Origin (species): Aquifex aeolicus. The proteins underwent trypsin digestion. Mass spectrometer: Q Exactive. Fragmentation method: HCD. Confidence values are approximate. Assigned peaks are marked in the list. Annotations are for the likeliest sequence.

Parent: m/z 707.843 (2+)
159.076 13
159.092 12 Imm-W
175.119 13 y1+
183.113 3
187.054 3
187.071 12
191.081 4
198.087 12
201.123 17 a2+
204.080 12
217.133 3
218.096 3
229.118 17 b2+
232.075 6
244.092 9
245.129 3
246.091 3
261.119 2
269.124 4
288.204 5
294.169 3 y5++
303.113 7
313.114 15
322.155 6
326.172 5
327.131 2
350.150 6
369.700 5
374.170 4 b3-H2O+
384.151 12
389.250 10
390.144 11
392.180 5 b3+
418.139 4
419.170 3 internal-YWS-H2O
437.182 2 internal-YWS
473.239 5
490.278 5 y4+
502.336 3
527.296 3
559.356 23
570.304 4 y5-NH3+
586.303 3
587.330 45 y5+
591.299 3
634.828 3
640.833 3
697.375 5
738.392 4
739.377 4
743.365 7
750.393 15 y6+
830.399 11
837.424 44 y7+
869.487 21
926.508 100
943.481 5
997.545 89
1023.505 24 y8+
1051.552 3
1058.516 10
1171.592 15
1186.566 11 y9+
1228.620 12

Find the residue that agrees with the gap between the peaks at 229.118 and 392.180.
Peak-to-peak difference 163.062; matches tyrosine (Y), residue mass 163.063.

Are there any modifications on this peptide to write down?
No modifications to list.

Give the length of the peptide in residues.
11 residues long.

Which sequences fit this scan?
- EVYWSYPPAFR, probability 99%

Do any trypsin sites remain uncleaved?
No missed cleavages.

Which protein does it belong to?
Sulfide dehydrogenase, flavoprotein subunit (fccB', O66600), residues 151 to 161.

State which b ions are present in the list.
b2 and b3.